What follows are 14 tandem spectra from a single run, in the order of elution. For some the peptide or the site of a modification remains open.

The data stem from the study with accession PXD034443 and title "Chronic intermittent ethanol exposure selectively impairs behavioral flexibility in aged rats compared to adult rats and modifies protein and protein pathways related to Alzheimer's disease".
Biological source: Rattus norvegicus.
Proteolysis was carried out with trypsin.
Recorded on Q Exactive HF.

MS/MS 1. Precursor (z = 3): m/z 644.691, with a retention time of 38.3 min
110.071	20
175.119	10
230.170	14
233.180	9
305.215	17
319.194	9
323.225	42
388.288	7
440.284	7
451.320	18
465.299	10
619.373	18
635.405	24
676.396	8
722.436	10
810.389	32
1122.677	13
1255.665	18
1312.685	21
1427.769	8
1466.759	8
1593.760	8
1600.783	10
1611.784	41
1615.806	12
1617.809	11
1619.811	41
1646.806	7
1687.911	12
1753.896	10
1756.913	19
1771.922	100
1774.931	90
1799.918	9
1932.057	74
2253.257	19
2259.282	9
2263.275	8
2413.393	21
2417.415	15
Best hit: (tmtpro)-AEGQK(tmtpro)PGFGYGGR - 55% / another sequence or form - 45%
Annotation:
175.12  y1
810.39  y8
1427.77  y11
1122.68  b5
1932.06  prec
305.22  intact tag

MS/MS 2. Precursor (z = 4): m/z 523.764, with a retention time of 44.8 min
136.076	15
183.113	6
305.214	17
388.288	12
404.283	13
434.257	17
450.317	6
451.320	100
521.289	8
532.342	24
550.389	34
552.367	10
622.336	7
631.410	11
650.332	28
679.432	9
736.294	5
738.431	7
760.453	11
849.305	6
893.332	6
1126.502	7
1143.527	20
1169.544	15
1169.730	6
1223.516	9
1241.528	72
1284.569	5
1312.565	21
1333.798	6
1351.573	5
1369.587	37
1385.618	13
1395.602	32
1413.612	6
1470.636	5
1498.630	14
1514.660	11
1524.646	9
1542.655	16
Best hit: (tmtpro)-ESEPQAAADATEVK(tmtpro) plus a calcium ion in place of two protons (+37.947 Da), site not determined - 90%
Annotation:
451.32  y1
550.39  y2
679.43  y3
434.26  b1
521.29  b2
650.33  b3
1241.53  b9
1312.57  b10
1413.61  b11
1542.66  b12
1223.52  b9-H2O
1395.60  b11-H2O
1524.65  b12-H2O
622.34  a3
1284.57  a10
1385.62  a11
1514.66  a12
305.21  intact tag

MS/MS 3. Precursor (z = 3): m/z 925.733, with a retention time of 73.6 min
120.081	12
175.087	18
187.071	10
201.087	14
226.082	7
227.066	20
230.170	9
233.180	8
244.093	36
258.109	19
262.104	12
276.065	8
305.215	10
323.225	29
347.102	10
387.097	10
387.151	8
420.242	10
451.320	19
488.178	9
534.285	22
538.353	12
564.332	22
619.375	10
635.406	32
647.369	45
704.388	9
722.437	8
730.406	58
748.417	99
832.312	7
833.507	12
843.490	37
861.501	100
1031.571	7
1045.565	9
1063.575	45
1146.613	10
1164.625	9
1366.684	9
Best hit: (tmtpro)-DNLTLW(ox)TSDSAGEEC(cam)DAAEGAEN - 40% / another sequence or form - 60%
Annotation:
262.10  y2
420.24  b1
534.29  b2
647.37  b3
748.42  b4
861.50  b5
1063.58  b6
1164.63  b7
1366.68  b9
244.09  y2-H2O
730.41  b4-H2O
843.49  b5-H2O
1045.57  b6-H2O
1146.61  b7-H2O
619.38  a3
833.51  a5
187.07  int. GE
201.09  int. AE
258.11  int. AGE
276.07  int. C(cam)D
347.10  int. C(cam)DA
387.15  int. AGEE
305.22  intact tag

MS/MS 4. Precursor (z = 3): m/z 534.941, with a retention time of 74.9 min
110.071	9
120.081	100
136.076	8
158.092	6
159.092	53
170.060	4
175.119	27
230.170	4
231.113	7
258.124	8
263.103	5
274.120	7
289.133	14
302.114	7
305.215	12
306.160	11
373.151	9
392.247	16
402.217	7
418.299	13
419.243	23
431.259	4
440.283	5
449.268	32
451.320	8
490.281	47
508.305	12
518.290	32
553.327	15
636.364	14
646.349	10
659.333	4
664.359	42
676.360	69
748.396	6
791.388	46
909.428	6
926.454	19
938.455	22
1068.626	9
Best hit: (tmtpro)-SGSQFDWALMR with an M+1 precursor - 99%
Chemical formula: C65[13C]7H109N17[15N]2O20S; Calculated mass: 1600.7993 Da
Annotation:
175.12  y1
306.16  y2
419.24  y3
490.28  y4
676.36  y5
791.39  y6
938.46  y7
392.25  b1
449.27  b2
664.36  b4
926.45  b6
158.09  y1-NH3
289.13  y2-NH3
402.22  y3-NH3
659.33  y5-NH3
431.26  b2-H2O
518.29  b3-H2O
646.35  b4-H2O
909.43  b6-NH3
508.31  a3
636.36  a4
258.12  int. WA
263.10  int. FD
274.12  int. DW-CO
302.11  int. DW
373.15  int. DWA
120.08  F immonium
159.09  W immonium
305.22  intact tag

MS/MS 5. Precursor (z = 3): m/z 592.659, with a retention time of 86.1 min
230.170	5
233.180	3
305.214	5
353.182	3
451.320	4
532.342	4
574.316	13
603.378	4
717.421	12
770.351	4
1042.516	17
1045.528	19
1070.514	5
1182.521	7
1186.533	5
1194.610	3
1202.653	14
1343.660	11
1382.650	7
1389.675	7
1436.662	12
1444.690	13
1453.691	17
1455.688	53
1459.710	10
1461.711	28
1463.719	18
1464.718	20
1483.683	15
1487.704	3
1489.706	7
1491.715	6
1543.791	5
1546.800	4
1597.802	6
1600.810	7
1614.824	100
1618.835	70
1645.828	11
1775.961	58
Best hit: unknown

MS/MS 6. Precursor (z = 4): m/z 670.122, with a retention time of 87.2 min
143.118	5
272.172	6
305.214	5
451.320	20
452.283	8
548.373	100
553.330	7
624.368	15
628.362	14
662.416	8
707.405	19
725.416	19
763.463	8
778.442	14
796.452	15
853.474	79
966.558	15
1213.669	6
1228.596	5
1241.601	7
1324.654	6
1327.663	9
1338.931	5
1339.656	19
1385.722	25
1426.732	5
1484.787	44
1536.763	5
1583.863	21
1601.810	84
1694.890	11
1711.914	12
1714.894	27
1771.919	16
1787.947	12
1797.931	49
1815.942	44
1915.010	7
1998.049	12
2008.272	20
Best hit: (tmtpro)-FTATAGIQVVGDDLTVTNPK(tmtpro) and a sodium ion in place of a proton (+21.982 Da), position not fixed by the fragments - 90%
Annotation:
451.32  y1
548.37  y2
662.42  y3
763.46  y4
1213.67  y8
1385.72  y10
1484.79  y11
1583.86  y12
1711.91  y13
452.28  b1
553.33  b2
624.37  b3
725.42  b4
796.45  b5
853.47  b6
966.56  b7
1601.81  b13
1714.89  b14
1815.94  b15
1915.01  b16
1694.89  y13-NH3
707.41  b4-H2O
778.44  b5-H2O
1797.93  b15-H2O
1998.05  b17-H2O
1787.95  a15
305.21  intact tag

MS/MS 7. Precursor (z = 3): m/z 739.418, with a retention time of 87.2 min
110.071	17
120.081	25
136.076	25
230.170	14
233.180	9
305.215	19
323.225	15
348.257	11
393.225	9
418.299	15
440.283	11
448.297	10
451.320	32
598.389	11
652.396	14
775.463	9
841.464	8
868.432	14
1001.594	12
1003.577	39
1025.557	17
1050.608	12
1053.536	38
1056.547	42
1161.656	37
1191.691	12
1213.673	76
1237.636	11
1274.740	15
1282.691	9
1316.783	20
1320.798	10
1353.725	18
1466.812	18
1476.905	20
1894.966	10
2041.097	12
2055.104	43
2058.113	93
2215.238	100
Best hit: (tmtpro)-SLGNVIDPDTIISGGK(tmtpro) and a sodium ion in place of a proton (+21.982 Da), position not fixed by the fragments - 40% / another sequence or form - 60%
Annotation:
451.32  y1
652.40  y4
1213.67  y9
775.46  b5
1003.58  b7
1237.64  b9
305.22  intact tag

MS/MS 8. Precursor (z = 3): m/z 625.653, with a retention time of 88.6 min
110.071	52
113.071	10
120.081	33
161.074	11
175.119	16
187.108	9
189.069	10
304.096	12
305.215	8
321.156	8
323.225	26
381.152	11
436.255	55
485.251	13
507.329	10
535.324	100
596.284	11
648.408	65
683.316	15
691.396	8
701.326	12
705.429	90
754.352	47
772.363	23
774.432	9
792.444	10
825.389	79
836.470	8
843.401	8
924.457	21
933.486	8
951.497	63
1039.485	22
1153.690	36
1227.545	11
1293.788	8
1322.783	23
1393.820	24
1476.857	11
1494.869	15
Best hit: unknown

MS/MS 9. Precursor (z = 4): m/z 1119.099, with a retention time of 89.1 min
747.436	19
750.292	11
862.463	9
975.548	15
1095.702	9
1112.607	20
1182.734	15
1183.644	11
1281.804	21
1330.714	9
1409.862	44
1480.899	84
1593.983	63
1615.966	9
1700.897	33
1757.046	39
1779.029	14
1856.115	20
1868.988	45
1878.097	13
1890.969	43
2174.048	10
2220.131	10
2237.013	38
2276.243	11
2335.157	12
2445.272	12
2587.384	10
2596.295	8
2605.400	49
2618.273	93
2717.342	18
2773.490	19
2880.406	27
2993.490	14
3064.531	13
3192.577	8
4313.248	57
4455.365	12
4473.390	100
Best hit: (tmtpro)-K(tmtpro)GSITSVQAIYVPADDLTDPAPATTFAHLDATTVLSR with a sodium ion in place of a proton (+21.982 Da) (unlocalised) - 40% / another sequence or form - 60%
Annotation:
747.44  y7
862.46  y8
975.55  y9
1112.61  y10
1183.64  y11
1330.71  y12
1700.90  y16
1868.99  y18
2618.27  y25
2717.34  y26
2880.41  y27
2993.49  y28
3064.53  y29
3192.58  y30
1095.70  b5
1182.73  b6
1281.80  b7
1409.86  b8
1480.90  b9
1593.98  b10
1757.05  b11
1856.12  b12
2276.24  b16
2605.40  b19
2773.49  b21
2587.38  b19-H2O
1890.97  b31-NH3²⁺
4473.39  prec

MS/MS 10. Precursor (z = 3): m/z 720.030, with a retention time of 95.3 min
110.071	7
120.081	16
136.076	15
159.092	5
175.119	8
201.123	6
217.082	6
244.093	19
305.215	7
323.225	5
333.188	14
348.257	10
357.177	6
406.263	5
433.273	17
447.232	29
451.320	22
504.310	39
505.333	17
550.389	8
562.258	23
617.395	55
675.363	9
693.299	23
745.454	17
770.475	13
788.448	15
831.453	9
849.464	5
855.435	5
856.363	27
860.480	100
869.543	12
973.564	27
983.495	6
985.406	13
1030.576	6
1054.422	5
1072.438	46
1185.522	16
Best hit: (tmtpro)-QALQDLLSEYMN(deam)NTGR - 95%
Chemical formula: C85[13C]7H149N23[15N]2O32S; Calculated mass: 2157.0697 Da
Annotation:
175.12  y1
333.19  y3
447.23  y4
562.26  y5
693.30  y6
856.36  y7
985.41  y8
1072.44  y9
1185.52  y10
433.27  b1
504.31  b2
617.40  b3
745.45  b4
860.48  b5
973.56  b6
1054.42  y9-H2O
201.12  int. LS
217.08  int. SE
244.09  int. QD
357.18  int. LQD
136.08  Y immonium
305.22  intact tag

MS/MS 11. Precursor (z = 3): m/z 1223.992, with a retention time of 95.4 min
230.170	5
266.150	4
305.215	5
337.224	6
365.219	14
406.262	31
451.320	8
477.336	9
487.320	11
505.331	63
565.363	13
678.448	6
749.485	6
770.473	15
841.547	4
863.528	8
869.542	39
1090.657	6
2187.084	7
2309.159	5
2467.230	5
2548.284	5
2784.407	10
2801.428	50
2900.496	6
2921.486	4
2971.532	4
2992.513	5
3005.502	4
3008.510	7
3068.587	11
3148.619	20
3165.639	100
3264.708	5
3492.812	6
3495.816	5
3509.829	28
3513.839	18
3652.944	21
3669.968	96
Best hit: (tmtpro)-TVPPAVPGVTFLSGGQSEEEASINLNAINK(tmtpro) and a sodium ion in place of a proton (+21.982 Da), position not fixed by the fragments - 90%
Annotation:
451.32  y1
565.36  y2
678.45  y3
749.49  y4
863.53  y5
1090.66  y7
2187.08  y18
2548.28  y21
2801.43  y24
2900.50  y25
2971.53  y26
3068.59  y27
3165.64  y28
3264.71  y29
406.26  b1
505.33  b2
770.47  b5
869.54  b6
2309.16  b20
2467.23  b22
2921.49  b26
2992.51  b27
2784.41  y24-NH3
3148.62  y28-NH3
487.32  b2-H2O
477.34  a2
841.55  a6
3669.97  prec
266.15  int. PPA
365.22  int. VPPA
305.22  intact tag

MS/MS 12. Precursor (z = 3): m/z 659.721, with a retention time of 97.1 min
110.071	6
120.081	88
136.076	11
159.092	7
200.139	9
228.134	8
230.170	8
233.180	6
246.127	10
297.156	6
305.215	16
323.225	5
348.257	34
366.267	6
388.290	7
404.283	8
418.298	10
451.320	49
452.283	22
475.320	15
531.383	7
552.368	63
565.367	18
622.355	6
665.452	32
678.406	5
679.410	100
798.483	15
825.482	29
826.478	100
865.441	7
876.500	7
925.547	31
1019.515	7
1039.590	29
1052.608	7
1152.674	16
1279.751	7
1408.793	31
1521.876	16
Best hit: (tmtpro)-FINFVNLC(cam)LTK(tmtpro) - 99%
Chemical formula: C80[13C]14H151N17[15N]4O22S; Calculated mass: 1976.1414 Da; Termini: one end was not made by the enzyme
Annotation:
451.32  y1
552.37  y2
665.45  y3
825.48  y4
1052.61  y6
452.28  b1
565.37  b2
679.41  b3
826.48  b4
925.55  b5
1039.59  b6
1152.67  b7
798.48  a4
200.14  int. IN-CO
228.13  int. IN
120.08  F immonium
305.22  intact tag

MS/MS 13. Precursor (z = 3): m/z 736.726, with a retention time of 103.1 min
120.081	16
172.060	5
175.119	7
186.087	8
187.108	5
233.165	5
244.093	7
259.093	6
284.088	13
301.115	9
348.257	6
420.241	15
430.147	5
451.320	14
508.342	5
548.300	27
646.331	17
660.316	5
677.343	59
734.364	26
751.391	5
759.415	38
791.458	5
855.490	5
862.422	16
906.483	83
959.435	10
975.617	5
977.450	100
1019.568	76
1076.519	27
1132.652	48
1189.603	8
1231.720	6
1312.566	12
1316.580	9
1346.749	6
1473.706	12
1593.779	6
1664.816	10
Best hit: (tmtpro)-DQEGQDVLLFID(-h2o)NIFR - 85% / another sequence or form - 15%
Chemical formula: C94[13C]7H155N23[15N]2O30; Calculated mass: 2207.1547 Da
Annotation:
175.12  y1
646.33  y5
759.42  y6
906.48  y7
1019.57  y8
1132.65  y9
1231.72  y10
1346.75  y11
420.24  b1
548.30  b2
677.34  b3
734.36  b4
862.42  b5
977.45  b6
1076.52  b7
1189.60  b8
660.32  b3-NH3
959.44  b6-H2O
186.09  int. GQ
244.09  int. QD
301.12  int. GQD
120.08  F immonium

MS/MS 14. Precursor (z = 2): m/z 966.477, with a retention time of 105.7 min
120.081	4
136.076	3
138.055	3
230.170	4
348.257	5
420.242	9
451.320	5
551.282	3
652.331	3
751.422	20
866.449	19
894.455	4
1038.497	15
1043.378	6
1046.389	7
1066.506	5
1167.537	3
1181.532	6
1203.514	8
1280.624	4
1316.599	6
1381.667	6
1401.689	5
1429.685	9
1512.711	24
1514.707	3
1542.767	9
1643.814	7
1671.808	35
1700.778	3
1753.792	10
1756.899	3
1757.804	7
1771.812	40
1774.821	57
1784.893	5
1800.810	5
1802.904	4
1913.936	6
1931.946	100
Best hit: no confident match